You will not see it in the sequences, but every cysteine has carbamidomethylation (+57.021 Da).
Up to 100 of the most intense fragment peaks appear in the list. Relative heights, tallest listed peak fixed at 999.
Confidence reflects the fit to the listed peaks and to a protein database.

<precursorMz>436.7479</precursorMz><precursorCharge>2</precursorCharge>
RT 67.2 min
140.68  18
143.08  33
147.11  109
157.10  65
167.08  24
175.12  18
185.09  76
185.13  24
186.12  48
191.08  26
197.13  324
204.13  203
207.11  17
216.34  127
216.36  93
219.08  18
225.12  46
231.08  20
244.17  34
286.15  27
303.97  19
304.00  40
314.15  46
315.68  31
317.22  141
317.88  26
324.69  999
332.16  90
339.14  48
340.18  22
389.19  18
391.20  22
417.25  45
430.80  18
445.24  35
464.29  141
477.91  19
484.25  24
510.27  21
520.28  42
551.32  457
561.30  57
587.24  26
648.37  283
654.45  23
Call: (pyro)-QISPFLGK
Estimated confidence: 0.80
Competing matches: (pyro)-QIPSFLGK (0.20)
The peaks leave doubt about the order of one residue pair.
Explained peaks (best match): 147.11: y1, 157.10: SP-CO internal, 167.08: SP-H2O internal, 185.09: SP internal, 186.12: y2-H2O, 197.13: a2, 204.13: y2, 207.11: b2-H2O, 225.12: b2, 314.15: SPF-H2O internal, 315.68: y6-H2O^2, 317.22: y3, 324.69: y6^2, 332.16: SPF internal, 391.20: b4-H2O, 445.24: ISPF internal, 464.29: y4, 648.37: y6

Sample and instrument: organism=Bos taurus. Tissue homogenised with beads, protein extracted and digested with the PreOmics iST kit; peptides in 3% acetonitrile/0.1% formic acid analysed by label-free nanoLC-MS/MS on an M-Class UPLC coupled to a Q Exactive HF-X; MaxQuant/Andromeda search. Sample conditions: material: hypothalamic arcuate nucleus. Digestion was done with trypsin. Fragmentation used: HCD.